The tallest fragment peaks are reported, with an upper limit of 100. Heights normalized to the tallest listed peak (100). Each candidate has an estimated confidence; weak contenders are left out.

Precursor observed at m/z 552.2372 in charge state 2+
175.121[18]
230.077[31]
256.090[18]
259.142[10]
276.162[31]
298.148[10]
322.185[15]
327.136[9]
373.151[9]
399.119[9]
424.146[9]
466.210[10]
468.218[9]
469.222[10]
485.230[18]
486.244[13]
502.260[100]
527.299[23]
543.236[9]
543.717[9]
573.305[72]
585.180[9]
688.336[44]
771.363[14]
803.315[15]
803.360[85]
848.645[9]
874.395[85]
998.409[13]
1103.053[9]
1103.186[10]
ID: DNADDAPETR
Assignment confidence: strong, 90%
Chemical formula: C42H66N14O21
Backbone bonds with an ion: 7 of 9
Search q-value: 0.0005
Residues the ladder does not order: D1-N2, P7-E8
Fragment annotation:
y(1)	175.121
b(2)	230.077
y(2)-NH3	259.142
y(2)	276.162
b(4)-NH3	399.119
y(4)-NH3	485.230
y(4)	502.260
parent-H2O²⁺	543.236
parent-NH3²⁺	543.717
y(5)	573.305
b(6)-NH3	585.180
y(6)	688.336
y(7)	803.360
y(8)	874.395

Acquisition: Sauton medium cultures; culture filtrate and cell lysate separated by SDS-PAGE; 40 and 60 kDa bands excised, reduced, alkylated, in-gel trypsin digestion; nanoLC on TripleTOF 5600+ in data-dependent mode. Enzymatic digestion was performed using trypsin. The instrument in this experiment was TripleTOF 5600.